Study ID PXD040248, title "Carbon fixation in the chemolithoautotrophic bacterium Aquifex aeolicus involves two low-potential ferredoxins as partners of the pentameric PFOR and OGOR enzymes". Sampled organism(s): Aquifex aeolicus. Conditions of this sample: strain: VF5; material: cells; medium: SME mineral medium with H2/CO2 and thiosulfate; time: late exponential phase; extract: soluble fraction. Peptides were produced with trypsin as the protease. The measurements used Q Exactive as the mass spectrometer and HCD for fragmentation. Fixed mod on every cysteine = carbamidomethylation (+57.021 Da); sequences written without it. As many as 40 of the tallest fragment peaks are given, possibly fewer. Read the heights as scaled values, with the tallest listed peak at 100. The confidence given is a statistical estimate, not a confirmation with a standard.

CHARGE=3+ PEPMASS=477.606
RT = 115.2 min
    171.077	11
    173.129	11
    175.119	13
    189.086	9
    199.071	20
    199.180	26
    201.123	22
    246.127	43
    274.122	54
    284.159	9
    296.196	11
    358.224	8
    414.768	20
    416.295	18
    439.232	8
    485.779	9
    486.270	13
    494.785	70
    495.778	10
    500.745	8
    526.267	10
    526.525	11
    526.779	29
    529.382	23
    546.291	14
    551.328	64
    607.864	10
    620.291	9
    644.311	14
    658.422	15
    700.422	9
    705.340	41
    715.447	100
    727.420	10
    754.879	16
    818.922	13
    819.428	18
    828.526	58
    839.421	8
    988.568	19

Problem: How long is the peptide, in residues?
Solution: 12 amino acid residues.

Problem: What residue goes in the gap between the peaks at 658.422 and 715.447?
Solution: Taking the difference yields 57.025, in agreement with glycine (G), residue mass 57.021.

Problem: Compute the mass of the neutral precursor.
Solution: Mass (neutral) 1429.796 Da, computed as (m/z − 1.00728) × 3.

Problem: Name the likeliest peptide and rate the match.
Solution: ESILCLGEIIRK - 99%

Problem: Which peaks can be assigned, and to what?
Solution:
ion	m/z
internal-SI-CO	173.129
a2	189.086
b2-H2O	199.071
internal-SI	201.123
internal-LC-CO	246.127
internal-LC	274.122
y6++	358.224
y7++	414.768
y3	416.295
y8-H2O++	485.779
y8-NH3++	486.270
y8++	494.785
y4	529.382
y9++	551.328
y10++	607.864
y5	658.422
y6	715.447
y7	828.526
y8	988.568

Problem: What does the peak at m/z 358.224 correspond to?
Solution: Peak at m/z 358.224, assigned y6++: the last 6 residues (GEIIRK), charge 2+.

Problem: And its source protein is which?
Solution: 1-deoxy-D-xylulose 5-phosphate reductoisomerase (dxr, O66722), residues 119 to 130.

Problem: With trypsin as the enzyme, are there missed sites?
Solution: 1 skipped, after R11.

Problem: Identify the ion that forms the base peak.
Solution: m/z 715.447 is assigned as y6, that is, the last 6 residues (GEIIRK), charge 1+.